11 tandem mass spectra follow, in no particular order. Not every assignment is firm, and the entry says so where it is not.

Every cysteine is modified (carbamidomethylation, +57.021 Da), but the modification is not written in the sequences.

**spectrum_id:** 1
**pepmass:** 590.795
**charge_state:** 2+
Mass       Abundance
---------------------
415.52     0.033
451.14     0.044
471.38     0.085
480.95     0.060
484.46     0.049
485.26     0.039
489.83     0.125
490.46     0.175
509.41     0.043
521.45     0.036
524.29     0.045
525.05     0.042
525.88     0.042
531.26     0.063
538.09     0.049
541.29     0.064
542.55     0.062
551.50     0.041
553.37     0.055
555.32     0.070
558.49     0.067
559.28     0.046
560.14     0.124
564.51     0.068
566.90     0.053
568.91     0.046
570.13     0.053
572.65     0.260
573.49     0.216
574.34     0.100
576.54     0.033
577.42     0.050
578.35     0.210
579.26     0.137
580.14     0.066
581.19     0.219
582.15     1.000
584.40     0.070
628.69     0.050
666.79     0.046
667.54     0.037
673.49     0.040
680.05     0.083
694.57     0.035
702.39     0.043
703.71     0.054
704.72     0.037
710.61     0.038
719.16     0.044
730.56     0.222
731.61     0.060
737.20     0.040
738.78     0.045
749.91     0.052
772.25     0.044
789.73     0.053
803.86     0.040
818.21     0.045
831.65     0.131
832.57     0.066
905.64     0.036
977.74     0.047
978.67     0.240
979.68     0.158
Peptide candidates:
#1 TTFTGSDGPLGK - 0.60
Fragment matches: 471.38 is y5 | 489.83 is y10^2+ | 490.46 is b5-18 | 577.42 is b6-18 | 582.15 is precursor-18^2+ | 673.49 is y7 | 730.56 is y8 | 731.61 is y8 isotope | 831.65 is y9 | 832.57 is y9 isotope | 977.74 is b10 | 978.67 is y10 | 979.68 is y10 isotope

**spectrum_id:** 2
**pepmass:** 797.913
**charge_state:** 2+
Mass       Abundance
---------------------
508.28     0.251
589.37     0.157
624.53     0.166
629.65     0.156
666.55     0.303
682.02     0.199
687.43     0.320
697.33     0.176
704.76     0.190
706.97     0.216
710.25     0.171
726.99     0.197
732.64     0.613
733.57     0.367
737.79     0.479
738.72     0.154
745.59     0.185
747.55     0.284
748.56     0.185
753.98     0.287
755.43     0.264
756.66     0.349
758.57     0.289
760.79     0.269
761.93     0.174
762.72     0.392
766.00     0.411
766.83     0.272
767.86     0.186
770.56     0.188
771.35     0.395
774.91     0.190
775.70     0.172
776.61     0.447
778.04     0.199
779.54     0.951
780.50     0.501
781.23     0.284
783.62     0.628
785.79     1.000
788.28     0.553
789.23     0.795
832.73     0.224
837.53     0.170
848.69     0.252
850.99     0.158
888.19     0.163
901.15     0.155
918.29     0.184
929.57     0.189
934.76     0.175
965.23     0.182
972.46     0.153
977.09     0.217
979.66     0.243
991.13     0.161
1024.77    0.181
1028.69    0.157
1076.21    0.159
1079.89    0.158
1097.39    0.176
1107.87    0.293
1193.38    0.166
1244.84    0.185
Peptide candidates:
#1 M[Oxidation]LGGLQELAGTPTYK - 0.30
Fragment matches: 666.55 is y6 | 737.79 is y7 | 738.72 is y7 isotope | 745.59 is b7 | 789.23 is precursor-18^2+ | 832.73 is y8-18 | 929.57 is b9 | 979.66 is y9 | 1107.87 is y10

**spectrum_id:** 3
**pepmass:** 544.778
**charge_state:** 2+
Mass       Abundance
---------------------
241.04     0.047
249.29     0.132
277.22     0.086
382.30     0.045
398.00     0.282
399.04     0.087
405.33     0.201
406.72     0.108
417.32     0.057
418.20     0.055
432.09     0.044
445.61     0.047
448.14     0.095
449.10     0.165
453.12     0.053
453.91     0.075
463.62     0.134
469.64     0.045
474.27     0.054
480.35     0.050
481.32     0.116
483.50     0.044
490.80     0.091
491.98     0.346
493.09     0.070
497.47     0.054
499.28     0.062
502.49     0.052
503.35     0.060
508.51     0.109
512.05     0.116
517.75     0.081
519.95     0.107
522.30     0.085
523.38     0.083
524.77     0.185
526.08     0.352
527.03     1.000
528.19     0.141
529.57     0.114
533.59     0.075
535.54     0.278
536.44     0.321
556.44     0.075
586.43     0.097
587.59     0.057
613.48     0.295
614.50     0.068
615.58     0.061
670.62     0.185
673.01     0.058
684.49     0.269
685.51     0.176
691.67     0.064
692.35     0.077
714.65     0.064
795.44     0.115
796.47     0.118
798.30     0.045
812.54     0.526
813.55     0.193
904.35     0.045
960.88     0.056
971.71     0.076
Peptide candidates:
#1 YIQAGHQGSK - 0.95
Fragment matches: 249.29 is a2 | 277.22 is b2 | 398.00 is y8-18^2+ | 405.33 is b3 | 556.44 is y5 | 613.48 is y6 | 614.50 is y6 isotope | 684.49 is y7 | 812.54 is y8 | 813.55 is y8 isotope

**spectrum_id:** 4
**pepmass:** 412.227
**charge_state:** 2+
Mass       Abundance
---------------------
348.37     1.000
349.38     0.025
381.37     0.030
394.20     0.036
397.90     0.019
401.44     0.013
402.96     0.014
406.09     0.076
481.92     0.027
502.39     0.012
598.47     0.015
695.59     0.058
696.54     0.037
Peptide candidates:
#1 GAPYIFR - 0.70
Fragment matches: 348.37 is y5^2+ | 502.39 is b5 | 695.59 is y5

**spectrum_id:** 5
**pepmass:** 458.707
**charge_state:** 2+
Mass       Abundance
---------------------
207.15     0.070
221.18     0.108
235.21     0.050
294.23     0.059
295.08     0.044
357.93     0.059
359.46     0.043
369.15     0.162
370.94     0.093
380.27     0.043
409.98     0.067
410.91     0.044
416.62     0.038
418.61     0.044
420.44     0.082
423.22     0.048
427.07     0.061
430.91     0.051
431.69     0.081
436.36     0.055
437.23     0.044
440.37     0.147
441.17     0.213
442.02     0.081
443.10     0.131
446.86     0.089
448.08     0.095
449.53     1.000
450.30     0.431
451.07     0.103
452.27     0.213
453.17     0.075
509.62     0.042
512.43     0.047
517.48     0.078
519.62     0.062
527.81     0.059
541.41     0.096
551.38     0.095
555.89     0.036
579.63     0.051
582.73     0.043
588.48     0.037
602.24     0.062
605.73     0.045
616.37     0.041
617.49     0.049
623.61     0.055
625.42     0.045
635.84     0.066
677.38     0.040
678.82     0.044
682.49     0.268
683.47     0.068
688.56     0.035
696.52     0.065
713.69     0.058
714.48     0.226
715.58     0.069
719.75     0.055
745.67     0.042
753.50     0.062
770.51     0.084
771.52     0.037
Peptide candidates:
#1 DSYQEFK - 0.55
Fragment matches: 294.23 is y2 | 423.22 is y3 | 449.53 is precursor-18^2+ | 551.38 is y4 | 696.52 is y5-18 | 714.48 is y5 | 715.58 is y5 isotope | 770.51 is b6 | 771.52 is b6 isotope

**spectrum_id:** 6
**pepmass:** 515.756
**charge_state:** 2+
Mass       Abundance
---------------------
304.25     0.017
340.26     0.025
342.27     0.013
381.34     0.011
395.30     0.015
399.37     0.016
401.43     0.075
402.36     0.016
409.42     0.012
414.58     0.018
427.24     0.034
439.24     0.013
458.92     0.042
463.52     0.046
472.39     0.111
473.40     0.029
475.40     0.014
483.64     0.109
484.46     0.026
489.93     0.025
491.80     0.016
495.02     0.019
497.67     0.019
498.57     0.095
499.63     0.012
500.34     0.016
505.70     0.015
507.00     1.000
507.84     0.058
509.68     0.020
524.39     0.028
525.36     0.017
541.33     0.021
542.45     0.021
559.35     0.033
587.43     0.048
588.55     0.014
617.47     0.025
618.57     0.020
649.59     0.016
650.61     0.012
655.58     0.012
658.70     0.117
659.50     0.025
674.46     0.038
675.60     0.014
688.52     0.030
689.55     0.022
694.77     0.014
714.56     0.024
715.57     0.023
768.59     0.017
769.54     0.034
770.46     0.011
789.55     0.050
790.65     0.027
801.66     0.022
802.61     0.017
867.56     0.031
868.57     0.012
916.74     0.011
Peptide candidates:
#1 QLDSDPEVK - 0.65
Fragment matches: 340.26 is b3-17 | 427.24 is b4-17 | 472.39 is y4 | 473.40 is y4 isotope | 507.00 is precursor-18^2+ | 541.33 is b5-18 | 559.35 is b5 | 587.43 is y5 | 588.55 is y5 isotope | 674.46 is y6 | 675.60 is y6 isotope | 789.55 is y7 | 790.65 is y7 isotope | 867.56 is b8-17 | 868.57 is b8-17 isotope

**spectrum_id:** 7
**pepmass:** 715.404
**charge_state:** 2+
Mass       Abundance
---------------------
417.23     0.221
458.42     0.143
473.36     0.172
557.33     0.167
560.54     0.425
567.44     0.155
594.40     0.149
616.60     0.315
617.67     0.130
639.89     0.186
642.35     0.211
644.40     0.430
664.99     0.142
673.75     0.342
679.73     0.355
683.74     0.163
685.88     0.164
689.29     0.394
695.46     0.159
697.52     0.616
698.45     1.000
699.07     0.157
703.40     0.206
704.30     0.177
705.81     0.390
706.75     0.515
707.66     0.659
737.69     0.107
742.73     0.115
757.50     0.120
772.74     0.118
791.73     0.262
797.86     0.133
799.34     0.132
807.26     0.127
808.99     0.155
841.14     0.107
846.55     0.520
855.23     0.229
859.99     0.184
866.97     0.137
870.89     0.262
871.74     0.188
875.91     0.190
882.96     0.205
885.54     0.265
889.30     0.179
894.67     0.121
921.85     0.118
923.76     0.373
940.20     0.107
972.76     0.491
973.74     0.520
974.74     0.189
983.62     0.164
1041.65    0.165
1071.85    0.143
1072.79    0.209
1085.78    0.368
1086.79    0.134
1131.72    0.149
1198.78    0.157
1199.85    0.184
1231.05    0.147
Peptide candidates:
#1 TENLSEAKVIGLR - 0.75
Fragment matches: 458.42 is b4 or y4 | 664.99 is y12^2+ | 706.75 is precursor-18^2+ | 972.76 is y9 | 1085.78 is y10 | 1086.79 is y10 isotope | 1199.85 is y11

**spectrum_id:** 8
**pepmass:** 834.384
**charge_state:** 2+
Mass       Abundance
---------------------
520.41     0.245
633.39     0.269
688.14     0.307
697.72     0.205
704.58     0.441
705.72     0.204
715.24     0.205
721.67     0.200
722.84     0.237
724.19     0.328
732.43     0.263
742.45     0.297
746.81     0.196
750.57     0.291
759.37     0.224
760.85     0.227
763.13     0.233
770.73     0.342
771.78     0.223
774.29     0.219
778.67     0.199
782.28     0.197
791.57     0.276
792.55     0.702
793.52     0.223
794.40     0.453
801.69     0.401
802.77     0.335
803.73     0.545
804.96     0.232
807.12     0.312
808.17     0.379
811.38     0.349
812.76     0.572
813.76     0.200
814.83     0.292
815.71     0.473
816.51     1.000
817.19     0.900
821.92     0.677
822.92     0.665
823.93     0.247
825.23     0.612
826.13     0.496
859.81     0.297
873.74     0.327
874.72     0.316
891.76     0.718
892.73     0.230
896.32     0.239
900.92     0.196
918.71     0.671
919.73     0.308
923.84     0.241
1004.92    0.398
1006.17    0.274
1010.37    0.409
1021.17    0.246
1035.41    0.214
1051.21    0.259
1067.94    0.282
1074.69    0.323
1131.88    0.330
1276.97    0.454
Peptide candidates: no peptide assigned

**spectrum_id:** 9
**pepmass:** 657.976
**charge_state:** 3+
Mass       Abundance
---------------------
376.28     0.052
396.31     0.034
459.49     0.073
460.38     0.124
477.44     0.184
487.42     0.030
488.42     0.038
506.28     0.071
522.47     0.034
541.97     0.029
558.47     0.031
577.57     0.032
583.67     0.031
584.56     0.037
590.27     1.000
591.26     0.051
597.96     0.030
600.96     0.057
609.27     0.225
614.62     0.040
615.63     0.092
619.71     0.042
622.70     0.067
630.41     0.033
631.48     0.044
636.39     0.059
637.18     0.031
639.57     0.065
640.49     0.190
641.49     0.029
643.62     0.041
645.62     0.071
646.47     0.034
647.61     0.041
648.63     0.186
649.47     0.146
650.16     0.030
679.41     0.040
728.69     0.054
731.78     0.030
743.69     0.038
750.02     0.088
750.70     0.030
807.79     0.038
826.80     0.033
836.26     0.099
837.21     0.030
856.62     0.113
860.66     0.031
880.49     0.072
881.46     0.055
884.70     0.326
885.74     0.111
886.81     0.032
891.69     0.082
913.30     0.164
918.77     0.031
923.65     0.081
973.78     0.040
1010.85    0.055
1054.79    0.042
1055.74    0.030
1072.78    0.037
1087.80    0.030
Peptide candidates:
#1 FGPGDGHLHYYLYNYR - 0.90
Fragment matches: 590.27 is y14^3+ | 609.27 is y15^3+ | 750.02 is y11^2+ | 836.26 is y13^2+ | 884.70 is y14^2+ | 913.30 is y15^2+

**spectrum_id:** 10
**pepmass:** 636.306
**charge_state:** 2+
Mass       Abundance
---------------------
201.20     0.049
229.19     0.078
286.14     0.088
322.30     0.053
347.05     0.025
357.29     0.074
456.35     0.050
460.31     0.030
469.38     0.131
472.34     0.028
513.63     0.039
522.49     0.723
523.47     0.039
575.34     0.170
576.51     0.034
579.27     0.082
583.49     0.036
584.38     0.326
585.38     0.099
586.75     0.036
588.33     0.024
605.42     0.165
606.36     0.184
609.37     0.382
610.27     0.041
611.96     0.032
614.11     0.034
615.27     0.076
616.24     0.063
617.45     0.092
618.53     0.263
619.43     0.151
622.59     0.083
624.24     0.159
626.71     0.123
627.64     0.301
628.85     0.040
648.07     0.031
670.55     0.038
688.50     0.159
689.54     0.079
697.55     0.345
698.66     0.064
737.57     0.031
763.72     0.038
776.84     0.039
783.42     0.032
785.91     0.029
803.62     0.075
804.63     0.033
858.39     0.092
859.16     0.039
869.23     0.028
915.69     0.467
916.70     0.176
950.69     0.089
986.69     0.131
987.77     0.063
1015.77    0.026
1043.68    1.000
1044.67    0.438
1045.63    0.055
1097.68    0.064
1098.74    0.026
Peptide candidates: none found

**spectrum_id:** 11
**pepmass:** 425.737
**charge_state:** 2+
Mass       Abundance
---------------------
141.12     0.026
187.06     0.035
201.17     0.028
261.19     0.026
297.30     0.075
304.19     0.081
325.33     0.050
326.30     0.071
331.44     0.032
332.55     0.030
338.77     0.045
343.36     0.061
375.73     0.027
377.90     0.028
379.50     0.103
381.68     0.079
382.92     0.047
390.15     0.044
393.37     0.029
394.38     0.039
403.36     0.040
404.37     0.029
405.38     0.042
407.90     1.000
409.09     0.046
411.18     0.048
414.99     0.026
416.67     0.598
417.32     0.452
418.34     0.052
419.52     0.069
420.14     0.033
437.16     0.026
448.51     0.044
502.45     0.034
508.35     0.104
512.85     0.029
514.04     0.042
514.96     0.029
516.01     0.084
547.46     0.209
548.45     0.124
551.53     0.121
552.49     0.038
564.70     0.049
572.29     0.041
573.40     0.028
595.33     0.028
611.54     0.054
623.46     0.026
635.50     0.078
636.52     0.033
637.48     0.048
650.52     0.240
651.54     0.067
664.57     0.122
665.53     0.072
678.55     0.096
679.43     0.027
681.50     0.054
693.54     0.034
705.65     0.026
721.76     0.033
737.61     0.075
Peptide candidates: none found

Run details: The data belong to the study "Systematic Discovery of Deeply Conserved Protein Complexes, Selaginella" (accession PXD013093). The sample was sourced from Selaginella moellendorffii. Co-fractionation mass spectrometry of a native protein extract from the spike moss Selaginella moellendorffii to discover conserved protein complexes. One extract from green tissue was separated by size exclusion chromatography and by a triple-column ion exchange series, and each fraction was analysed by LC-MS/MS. Protease used: trypsin. Tandem mass spectra were obtained on Orbitrap Fusion Lumos. The fragment scans are low resolution (about ±0.5 m/z).